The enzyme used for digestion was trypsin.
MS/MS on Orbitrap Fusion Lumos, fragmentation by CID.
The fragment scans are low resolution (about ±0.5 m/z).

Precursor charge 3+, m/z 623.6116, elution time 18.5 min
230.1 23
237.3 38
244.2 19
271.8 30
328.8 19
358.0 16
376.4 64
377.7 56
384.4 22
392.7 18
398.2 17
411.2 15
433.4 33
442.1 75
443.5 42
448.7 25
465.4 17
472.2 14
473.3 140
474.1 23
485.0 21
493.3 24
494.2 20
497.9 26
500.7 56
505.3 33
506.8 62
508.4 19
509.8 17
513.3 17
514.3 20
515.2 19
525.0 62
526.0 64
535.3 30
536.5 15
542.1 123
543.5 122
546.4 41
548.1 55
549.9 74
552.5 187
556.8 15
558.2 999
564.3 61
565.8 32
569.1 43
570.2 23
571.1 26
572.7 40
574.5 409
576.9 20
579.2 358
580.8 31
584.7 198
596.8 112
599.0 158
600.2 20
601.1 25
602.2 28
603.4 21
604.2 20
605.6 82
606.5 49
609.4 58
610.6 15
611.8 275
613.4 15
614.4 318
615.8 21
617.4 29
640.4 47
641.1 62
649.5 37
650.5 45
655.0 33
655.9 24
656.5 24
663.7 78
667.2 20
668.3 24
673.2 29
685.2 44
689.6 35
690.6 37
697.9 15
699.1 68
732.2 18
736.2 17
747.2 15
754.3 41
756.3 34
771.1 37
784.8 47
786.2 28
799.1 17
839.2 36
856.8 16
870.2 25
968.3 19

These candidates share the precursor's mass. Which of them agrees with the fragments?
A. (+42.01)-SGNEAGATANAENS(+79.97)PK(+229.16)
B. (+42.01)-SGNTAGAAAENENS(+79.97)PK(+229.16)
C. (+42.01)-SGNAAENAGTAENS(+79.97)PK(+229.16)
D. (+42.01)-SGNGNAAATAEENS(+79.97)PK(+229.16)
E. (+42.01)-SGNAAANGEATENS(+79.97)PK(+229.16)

(+42.01)-SGNGNAAATAEENS(+79.97)PK(+229.16), option D.

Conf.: 99%
Labelled peaks: y1 at 376.4; y2 at 473.3; y2 isotope at 474.1; b6 at 543.5; b12++ at 558.2; b7 at 614.4; y3 at 640.4; y4-H3PO4 at 656.5